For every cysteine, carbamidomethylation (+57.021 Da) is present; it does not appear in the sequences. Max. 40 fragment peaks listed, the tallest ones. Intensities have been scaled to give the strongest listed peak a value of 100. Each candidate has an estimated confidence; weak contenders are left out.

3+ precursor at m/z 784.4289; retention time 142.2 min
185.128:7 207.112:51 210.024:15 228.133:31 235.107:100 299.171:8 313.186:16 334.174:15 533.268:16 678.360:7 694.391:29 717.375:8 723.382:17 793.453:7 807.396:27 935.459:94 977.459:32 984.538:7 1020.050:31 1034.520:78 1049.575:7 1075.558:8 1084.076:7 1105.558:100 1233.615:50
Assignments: 694.391 -> y6; 793.453 -> y7 +V; 1049.575 -> y10 +GQA; 984.538 -> y18 2+; 1020.050 -> y19 2+ +A; 1084.076 -> y20 2+ +Q; 185.128 -> b2 +AI; 313.186 -> b3 +Q; 1075.558 -> y20-NH3 2+
Plausible peptides:
1. AIQADGFKTLKEGQAVTFVATR [90%]
Modifications: none
Chemical formula: C105H171N29O32
Cleavages seen: 6 of 21
Protein: Cold shock protein CapB (capB, Q88NV5)
Position in protein: 35-56
Taxon: Pseudomonas putida

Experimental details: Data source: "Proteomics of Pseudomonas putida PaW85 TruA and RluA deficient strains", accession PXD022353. The sample originates from Pseudomonas putida KT2440. Sample conditions: strain: PaW85 (KT2440 isogenic); material: whole cells; genotype: truA deletion; medium: M9 glucose + casamino acids; time: mid-log phase. Protein digestion was performed with trypsin. Instrument of acquisition: LTQ Orbitrap XL.